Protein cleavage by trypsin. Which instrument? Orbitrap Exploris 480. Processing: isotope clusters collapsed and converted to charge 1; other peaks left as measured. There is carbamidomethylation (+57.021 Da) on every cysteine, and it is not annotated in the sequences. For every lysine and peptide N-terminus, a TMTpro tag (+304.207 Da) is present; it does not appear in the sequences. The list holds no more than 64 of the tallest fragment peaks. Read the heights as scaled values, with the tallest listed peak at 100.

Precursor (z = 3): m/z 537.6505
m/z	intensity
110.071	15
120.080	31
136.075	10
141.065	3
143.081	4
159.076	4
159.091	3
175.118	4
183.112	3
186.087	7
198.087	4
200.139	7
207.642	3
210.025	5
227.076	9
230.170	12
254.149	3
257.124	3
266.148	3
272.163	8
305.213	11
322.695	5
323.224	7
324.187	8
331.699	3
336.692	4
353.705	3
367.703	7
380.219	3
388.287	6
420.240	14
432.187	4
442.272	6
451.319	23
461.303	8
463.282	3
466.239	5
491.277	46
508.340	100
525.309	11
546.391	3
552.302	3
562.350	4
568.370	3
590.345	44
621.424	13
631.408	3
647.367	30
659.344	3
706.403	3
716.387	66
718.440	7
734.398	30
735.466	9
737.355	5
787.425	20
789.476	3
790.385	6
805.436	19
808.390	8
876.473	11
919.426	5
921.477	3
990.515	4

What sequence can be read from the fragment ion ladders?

The uncharged mass of the precursor at m/z 537.6505 (3+) is 1609.930 Da.

y series, read from the C-terminus, starting from water plus a proton (19.018):
y1 451.319: +432.301 = K(+304.21)
y2 508.340: +57.021 = G
y3 621.424: +113.084 = L/I
y4 735.466: +114.042 = N
From the end of the y ladder to the whole peptide (MH+): 875.47 = a gap, not read here

Reading from the N-terminal end, the b series starts at a proton (1.007):
b1 420.240: +419.233 = D with the terminal +304.21
b2 491.277: +71.037 = A
b3 590.345: +99.068 = V
b4 647.367: +57.022 = G
b5 734.398: +87.031 = S
b6 805.436: +71.038 = A
b7 876.473: +71.037 = A
b8 990.515: +114.042 = N
MH+ minus water minus the last b ion: 602.41 = a gap, not read here

matched_peptide = DAVGSAANLGK; calculated_mass = 1609.928 Da. Telling L from I takes more than these masses.

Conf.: 99%
Matched peaks: SA-18 internal (141.065) | AA internal (143.081) | SA internal (159.076) | AN internal (186.087) | AAN internal (257.124) | intact tag (305.213) | b(1) (420.240) | y(1) (451.319) | a(2) (463.282) | b(2) (491.277) | y(2) (508.340) | a(3) (562.350) | b(3) (590.345) | y(3) (621.424) | b(4) (647.367) | a(5) (706.403) | b(5)-18 (716.387) | y(4)-17 (718.440) | b(5) (734.398) | y(4) (735.466) | b(6)-18 (787.425) | y(5)-17 (789.476) | b(6) (805.436) | b(7) (876.473) | b(8) (990.515)